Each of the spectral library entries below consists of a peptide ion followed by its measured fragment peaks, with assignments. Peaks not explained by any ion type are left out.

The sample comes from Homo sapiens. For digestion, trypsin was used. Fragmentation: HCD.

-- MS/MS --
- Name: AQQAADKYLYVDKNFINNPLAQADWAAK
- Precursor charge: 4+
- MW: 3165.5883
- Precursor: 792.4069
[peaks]
101.071:11.3 [immonium Q] 120.081:22.8 [immonium F] 129.103:23.3 [y1-H2O] 130.086:5.6 [y1-NH3] 136.076:40.4 [immonium Y] 147.113:5.5 [y1] 159.092:5.8 [immonium W] 183.076:16.2 [b2-NH3]
183.150:19.8 [internal PL-CO] 200.103:41.5 [b2] 211.144:15.4 [internal PL] 218.150:5.0 [y2] 229.093:6.5 [internal NN] 282.181:6.1 [internal PLA] 289.187:5.6 [y3] 328.163:5.3 [b3]
399.199:4.8 [b4] 470.237:4.4 [b5] 475.266:18.7 [y4] 535.782:38.4 [y10²⁺] 590.293:15.5 [y5] 661.331:28.8 [y6] 699.679:14.6 [b18³⁺] 771.371:4.1 [y7-H2O]
772.365:16.3 [y7-NH3] 789.387:41.2 [y7] 860.424:100.0 [y8] 876.417:13.4 [b8] 878.435:14.9 [b15²⁺] 934.988:8.9 [b16²⁺] 973.505:18.5 [y9] 989.497:19.7 [b9]
991.996:14.9 [b17²⁺] 992.498:22.6 [b17²⁺ isotope] 1040.500:24.2 [b18-NH3²⁺] 1049.026:52.3 [b18²⁺] 1152.568:6.7 [b10] 1366.661:4.3 [b12]
Estimated confidence: 99%

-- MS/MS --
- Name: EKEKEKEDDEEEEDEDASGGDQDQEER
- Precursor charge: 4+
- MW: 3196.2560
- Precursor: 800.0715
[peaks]
240.134:14.6 [b2-H2O] 244.093:12.8 [internal DQ] 245.076:21.9 [internal ED] 304.162:30.2 [y2] 317.108:11.6 [internal SGGD] 360.104:11.2 [internal EDD] 433.206:30.0 [y3] 517.212:16.8 [y9²⁺]
544.236:10.9 [y4-NH3] 560.733:17.9 [y10²⁺] 561.267:38.8 [y4] 669.598:16.1 [b16³⁺] 676.289:84.1 [y5] 695.297:12.8 [b11²⁺] 751.318:12.0 [b12-NH3²⁺] 759.816:8.1 [b12²⁺]
787.325:29.6 [y6-NH3] 804.350:40.0 [y6] 824.340:19.7 [b13²⁺] 824.849:21.8 [b13²⁺ isotope] 872.858:16.6 [b14-H2O²⁺] 873.354:19.5 [b14-NH3²⁺] 881.861:44.6 [b14²⁺] 919.377:34.2 [y7]
937.376:14.3 [b15-H2O²⁺] 946.379:33.4 [b15²⁺] 976.397:48.9 [y8] 994.891:27.9 [b16-H2O²⁺] 1003.898:70.6 [b16²⁺] 1016.402:18.4 [y9-NH3] 1030.419:24.7 [b17-H2O²⁺] 1033.419:100.0 [y9]
1039.417:60.4 [b17²⁺] 1073.917:16.3 [b18-H2O²⁺] 1074.432:17.9 [b18-NH3²⁺] 1082.916:20.7 [b18²⁺] 1102.431:17.2 [y10-H2O] 1111.440:10.3 [b19²⁺] 1120.452:54.7 [y10] 1139.943:10.7 [b20²⁺]
1191.493:10.2 [y11] 1197.471:11.1 [b21²⁺]
Estimated confidence: 99%

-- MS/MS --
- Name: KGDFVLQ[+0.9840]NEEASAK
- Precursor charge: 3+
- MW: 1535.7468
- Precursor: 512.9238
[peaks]
120.081:4.6 [immonium F] 129.102:7.6 [y1-H2O] 130.086:1.5 [y1-NH3] 147.113:7.5 [y1] 215.140:2.3 [internal LQ[+0.9840]-CO] 218.150:6.5 [y2] 243.134:10.5 [internal LQ[+0.9840]] 244.093:5.4 [internal Q[+0.9840]N]
283.141:2.5 [b3-H2O] 301.151:5.7 [b3] 305.183:15.1 [y3] 320.124:2.7 [internal GDF] 357.176:1.6 [internal LQ[+0.9840]N] 358.208:1.7 [y4-H2O] 376.219:22.8 [y4] 419.193:2.1 [internal GDFV]
448.220:19.0 [b4] 487.249:6.3 [y5-H2O] 505.263:27.2 [y5] 519.293:8.7 [a5] 529.276:6.2 [b5-H2O] 547.288:100.0 [b5] 632.379:5.1 [a6] 634.304:21.8 [y6]
642.363:1.8 [b6-H2O] 660.372:47.2 [b6] 731.322:12.7 [y7-NH3] 748.349:45.0 [y7] 789.412:14.1 [b7] 859.379:10.4 [y8-H2O] 903.457:2.6 [b8] 990.484:2.6 [y9]
Estimated confidence: 95%

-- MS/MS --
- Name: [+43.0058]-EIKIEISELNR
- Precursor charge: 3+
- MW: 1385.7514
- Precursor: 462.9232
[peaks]
175.119:14.5 [y1] 272.136:7.3 [y2-NH3] 289.162:14.3 [y2] 402.245:49.3 [y3] 513.277:7.3 [y4-H2O] 531.287:35.3 [y4] 598.319:40.2 [b10-NH3²⁺] 600.313:12.5 [y5-H2O]
618.320:100.0 [y5] 639.336:7.1 [b5-NH3] 656.360:25.1 [b5] 731.406:18.5 [y6] 769.446:4.6 [b6] 860.444:5.4 [y7]
Estimated confidence: 99%